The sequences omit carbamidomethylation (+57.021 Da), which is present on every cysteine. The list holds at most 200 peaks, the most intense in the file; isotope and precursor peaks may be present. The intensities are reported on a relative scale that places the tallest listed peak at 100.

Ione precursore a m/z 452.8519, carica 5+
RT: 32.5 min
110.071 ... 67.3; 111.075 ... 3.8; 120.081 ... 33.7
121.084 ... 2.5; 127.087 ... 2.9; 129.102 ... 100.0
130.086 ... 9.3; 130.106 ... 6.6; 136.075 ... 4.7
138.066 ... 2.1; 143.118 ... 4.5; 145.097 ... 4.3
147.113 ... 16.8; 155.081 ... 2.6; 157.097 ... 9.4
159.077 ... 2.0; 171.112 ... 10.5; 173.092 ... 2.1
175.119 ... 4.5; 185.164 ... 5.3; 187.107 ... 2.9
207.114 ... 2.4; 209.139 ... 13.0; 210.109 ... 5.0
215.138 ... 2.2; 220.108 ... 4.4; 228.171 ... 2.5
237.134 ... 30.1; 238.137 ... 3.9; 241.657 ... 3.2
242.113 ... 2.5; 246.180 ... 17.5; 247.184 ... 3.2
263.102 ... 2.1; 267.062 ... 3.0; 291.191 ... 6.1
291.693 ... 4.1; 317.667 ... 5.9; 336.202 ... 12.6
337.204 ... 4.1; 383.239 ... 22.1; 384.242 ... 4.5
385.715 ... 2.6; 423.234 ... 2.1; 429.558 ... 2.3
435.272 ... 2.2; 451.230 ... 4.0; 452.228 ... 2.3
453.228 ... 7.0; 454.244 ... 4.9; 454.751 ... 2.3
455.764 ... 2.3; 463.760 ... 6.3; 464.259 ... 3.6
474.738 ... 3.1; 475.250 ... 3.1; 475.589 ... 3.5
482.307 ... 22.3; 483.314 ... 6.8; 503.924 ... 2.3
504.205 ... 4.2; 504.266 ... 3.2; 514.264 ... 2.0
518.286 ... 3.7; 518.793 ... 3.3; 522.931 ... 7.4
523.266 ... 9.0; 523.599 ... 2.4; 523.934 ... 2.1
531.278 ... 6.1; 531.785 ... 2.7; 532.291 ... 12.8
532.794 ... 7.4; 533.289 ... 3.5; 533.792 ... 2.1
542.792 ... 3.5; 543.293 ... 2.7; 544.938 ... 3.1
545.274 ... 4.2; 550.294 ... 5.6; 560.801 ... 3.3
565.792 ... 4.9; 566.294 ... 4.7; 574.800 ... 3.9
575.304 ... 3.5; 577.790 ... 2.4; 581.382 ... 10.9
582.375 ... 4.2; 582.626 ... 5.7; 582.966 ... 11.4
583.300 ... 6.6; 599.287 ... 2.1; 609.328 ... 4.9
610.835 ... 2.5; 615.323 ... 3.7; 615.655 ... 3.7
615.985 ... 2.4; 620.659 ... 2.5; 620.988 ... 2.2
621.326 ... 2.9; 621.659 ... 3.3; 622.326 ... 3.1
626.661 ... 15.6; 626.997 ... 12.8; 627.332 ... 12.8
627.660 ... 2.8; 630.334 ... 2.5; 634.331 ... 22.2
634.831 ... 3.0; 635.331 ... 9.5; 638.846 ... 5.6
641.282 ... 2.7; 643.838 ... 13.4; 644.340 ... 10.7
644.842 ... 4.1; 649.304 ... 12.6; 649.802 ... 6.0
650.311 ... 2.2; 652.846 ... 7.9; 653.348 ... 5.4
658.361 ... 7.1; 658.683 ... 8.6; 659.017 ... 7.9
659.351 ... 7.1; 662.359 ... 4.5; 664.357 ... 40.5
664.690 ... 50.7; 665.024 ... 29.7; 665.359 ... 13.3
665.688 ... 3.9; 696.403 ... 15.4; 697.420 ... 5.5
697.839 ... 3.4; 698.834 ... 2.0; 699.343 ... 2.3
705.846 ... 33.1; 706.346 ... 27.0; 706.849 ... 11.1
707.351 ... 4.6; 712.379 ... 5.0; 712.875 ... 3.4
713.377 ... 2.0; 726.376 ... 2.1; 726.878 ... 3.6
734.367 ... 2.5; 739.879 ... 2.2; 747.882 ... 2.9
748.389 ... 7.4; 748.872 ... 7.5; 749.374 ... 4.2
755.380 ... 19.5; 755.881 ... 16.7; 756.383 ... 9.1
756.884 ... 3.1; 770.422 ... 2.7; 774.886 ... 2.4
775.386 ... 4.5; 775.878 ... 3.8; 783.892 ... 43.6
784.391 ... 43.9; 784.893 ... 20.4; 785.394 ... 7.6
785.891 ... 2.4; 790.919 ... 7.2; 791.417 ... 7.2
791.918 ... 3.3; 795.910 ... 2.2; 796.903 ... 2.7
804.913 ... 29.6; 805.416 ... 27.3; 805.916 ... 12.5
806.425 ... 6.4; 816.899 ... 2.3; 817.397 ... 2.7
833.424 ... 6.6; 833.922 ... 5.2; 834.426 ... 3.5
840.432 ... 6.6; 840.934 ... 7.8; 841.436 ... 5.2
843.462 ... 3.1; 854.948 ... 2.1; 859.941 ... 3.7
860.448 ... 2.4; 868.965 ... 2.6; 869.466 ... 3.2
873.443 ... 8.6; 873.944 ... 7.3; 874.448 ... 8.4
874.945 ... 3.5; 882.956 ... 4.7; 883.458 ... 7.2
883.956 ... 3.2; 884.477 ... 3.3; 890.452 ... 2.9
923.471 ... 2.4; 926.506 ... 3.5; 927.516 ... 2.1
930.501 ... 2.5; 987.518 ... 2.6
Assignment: IGVITNRERHPGSFDVVHVK
Reliability: 99%
Other contenders: n/a
Mods: none
Elemental formula: C100H162N32O28
Protein: Small ribosomal subunit protein eS4, X isoform (RPS4X, P62701)
Location: 192-211
Species: Homo sapiens
Observed mass: 2259.223 Da
Stretches of unproven order: I1-G2, I4-H10
Matched peaks: y1 = 147.11, y2 = 246.18, y3 = 383.24, y4 = 482.31, y4^2 = 241.66, y5 = 581.38, y5^2 = 291.19, y6 = 696.40, y7 = 843.46, y8 = 930.50, y9 = 987.52, y10^2 = 542.79, y17^3 = 664.36, b2 = 171.11, b15^2 = 840.43, y1-H2O = 129.10, y1-NH3 = 130.09, y2-H2O = 228.17, a2 = 143.12, internal PGS = 242.11, internal VVH = 336.20, internal VVHV = 435.27, internal DVVH = 451.23, internal PGSFD = 504.21, imm(H) = 110.07, imm(F) = 120.08, imm(H) 13C = 111.08, imm(F) 13C = 121.08, y1-H2O 13C = 130.11, y2 13C = 247.18, y5^2 13C = 291.69, internal VVH 13C = 337.20, y3 13C = 384.24, y4 13C = 483.31, y10^2 13C = 543.29, y17^3 13C = 664.69, y17^3 13C2 = 665.02, y17^3 13C3 = 665.36, b15^2 13C = 840.93, b15^2 13C2 = 841.44

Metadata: The biological material was derived from Homo sapiens. Digest: trypsin. The mass spectrometer used was Orbitrap Exploris 240, with HCD as the fragmentation method.